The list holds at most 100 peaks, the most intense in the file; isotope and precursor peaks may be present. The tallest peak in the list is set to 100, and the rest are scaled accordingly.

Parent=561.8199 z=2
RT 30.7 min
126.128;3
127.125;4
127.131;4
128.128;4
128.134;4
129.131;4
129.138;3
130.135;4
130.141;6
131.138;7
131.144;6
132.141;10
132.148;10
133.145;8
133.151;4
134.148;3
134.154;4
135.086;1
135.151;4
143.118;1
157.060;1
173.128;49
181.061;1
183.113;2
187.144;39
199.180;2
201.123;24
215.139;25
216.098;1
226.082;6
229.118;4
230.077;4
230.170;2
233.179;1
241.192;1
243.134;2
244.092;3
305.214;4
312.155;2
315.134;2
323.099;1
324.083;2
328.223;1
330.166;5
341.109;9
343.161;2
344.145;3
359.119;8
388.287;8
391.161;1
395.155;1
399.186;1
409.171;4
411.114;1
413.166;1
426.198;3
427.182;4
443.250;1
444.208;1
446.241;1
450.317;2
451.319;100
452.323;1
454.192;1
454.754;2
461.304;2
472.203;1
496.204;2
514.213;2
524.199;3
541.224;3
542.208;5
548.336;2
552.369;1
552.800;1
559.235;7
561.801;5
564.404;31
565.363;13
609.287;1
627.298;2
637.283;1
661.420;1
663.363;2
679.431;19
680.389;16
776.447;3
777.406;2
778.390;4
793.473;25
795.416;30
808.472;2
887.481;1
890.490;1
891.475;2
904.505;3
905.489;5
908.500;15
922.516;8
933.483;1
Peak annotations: 451.319: y1 +K[+304.2071] | 564.404: y2 +L | 679.431: y3 +D | 793.473: y4 +N | 922.516: y5 +E | 201.123: b2 +VT | 330.166: b3 +E | 444.208: b4 +N | 559.235: b5 +D | 661.420: y3-H2O | 776.447: y4-NH3 | 904.505: y5-H2O | 905.489: y5-NH3 | 183.113: b2-H2O | 312.155: b3-H2O | 426.198: b4-H2O | 427.182: b4-NH3 | 541.224: b5-H2O | 542.208: b5-NH3 | 173.128: a2 | 216.098: internal-EN-CO | 226.082: internal-EN-H2O | 229.118: internal-DL | 230.077: internal-ND | 244.092: internal-EN | 341.109: internal-END-H2O | 343.161: internal-NDL | 359.119: internal-END | 472.203: internal-ENDL | 305.214: whole tag | 126.128: reporter ion | 127.125: reporter ion | 127.131: reporter ion | 128.128: reporter ion | 128.134: reporter ion | 129.131: reporter ion | 129.138: reporter ion | 130.135: reporter ion | 130.141: reporter ion | 131.138: reporter ion | 131.144: reporter ion | 132.141: reporter ion | 132.148: reporter ion | 133.145: reporter ion | 133.151: reporter ion | 134.148: reporter ion | 134.154: reporter ion | 135.151: reporter ion | 452.323: y1 iso1
Proposed peptide: VTENDLK[+304.2071] - confident, 98%
PTMs: a TMTpro tag on K7; Calculated mass: 1121.6253 Da; Explained intensity: 66%; Bond coverage: 5 of 6; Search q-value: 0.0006; From protein: Predicted gene 5591 (Gm5591, Q8CDK1); Location: 441-447; Species: Mus musculus; Precursor neutral mass: 1121.625 Da; Stretches of unproven order: V1-T2

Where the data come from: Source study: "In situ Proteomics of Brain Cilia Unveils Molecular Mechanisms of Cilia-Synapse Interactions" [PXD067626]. Taxonomy: Mus musculus. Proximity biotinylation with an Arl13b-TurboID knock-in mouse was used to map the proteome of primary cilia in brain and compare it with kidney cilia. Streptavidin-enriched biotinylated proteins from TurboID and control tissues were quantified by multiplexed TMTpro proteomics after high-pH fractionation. The sample: extract: streptavidin-enriched biotinylated proteins; fraction: fraction 2. Cleaved with trypsin. The technique used to fragment the peptides was HCD.